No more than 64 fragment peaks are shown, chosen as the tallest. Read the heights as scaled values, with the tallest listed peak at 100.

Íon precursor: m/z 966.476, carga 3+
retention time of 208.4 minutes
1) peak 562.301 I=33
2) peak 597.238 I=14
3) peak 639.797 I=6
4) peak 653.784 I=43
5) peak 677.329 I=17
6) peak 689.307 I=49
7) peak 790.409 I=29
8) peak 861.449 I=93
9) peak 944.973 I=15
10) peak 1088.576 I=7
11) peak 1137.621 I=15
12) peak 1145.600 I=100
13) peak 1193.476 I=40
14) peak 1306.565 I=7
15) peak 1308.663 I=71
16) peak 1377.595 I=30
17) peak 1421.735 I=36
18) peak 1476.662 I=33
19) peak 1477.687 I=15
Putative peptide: SFEHAYSQEGGLAVLYGNIALDGC[Carbamidomethyl]VVK - very likely, 90%
PTMs: carbamidomethylation on C24
Chemical formula: C129H197N33O41S
Calculated monoisotopic mass: 2896.4065 Da
Share of listed intensity explained: 92%
Source protein: Dihydroxy-acid dehydratase (ilvD, Q88CQ2)
Position in protein: 409-435
Species: Pseudomonas putida
Stretches of unproven order: S1-G11, N18-I19, G23-K27
Interpreted peaks:
562.301	y5
597.238	b11++
653.784	b12++
677.329	y6
689.307	b13++
790.409	y7
861.449	y8
1088.576	y10
1145.600	y11
1193.476	b11
1306.565	b12
1308.663	y12
1377.595	b13
1421.735	y13
1476.662	b14

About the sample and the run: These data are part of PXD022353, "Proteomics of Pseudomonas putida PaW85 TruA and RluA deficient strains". The sample comes from Pseudomonas putida KT2440. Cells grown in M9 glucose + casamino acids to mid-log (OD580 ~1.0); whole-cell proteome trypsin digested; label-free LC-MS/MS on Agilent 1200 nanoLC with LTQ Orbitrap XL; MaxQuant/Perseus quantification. Sample details: strain: PaW85 (KT2440 isogenic); material: whole cells; genotype: rluA deletion; medium: M9 glucose + casamino acids; time: mid-log phase. Digestion of the proteins employed trypsin. Measured on LTQ Orbitrap XL.